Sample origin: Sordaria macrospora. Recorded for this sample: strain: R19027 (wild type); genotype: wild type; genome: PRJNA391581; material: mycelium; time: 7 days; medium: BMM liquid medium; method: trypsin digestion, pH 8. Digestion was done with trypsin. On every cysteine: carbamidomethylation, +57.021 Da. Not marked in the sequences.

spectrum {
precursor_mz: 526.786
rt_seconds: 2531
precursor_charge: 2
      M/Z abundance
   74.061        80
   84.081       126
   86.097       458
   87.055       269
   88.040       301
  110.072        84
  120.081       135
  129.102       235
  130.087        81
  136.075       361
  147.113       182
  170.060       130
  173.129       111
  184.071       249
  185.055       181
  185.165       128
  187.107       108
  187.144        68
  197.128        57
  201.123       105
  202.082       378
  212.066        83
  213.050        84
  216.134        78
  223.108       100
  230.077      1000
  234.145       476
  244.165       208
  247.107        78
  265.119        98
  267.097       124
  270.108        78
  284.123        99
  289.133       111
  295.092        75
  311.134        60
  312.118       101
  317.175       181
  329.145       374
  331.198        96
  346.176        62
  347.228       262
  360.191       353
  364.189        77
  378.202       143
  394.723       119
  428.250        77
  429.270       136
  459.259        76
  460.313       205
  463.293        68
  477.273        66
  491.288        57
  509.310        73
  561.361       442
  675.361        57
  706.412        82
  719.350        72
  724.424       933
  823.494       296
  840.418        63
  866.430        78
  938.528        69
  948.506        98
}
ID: NDVYTLISK [very high, 99%]
PTMs: none; Elemental formula: C47H77N11O16; Monoisotopic mass: 1051.5550 Da; Matched intensity: 72%; Cleavages seen: 8 of 8; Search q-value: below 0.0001; Protein: Dynein heavy chain, cytoplasmic (SMACR_00761, A0A8S9A2I0); Protein positions: 832-840; Measured neutral mass: 1051.557 Da
Assigned peaks: 74.061 = immonium T | 84.081 = immonium K-NH3 | 86.097 = immonium L/I | 87.055 = a1+ | 88.040 = immonium D | 129.102 = y1-H2O+ | 130.087 = y1-NH3+ | 136.075 = immonium Y | 147.113 = y1+ | 173.129 = int. IS-CO | 201.123 = int. IS | 202.082 = a2+ | 212.066 = b2-H2O+ | 213.050 = b2-NH3+ | 216.134 = y2-H2O+ | 230.077 = b2+ | 234.145 = y2+ | 247.107 = int. YT-H2O | 265.119 = int. YT | 311.134 = b3-H2O+ | 312.118 = b3-NH3+ | 329.145 = b3+ | 346.176 = int. VYT-H2O | 347.228 = y3+ | 360.191 = int. YTL-H2O | 364.189 = int. VYT | 378.202 = int. YTL | 460.313 = y4+ | 477.273 = int. VYTL | 491.288 = int. YTLI | 561.361 = y5+ | 706.412 = y6-H2O+ | 724.424 = y6+ | 823.494 = y7+ | 938.528 = y8+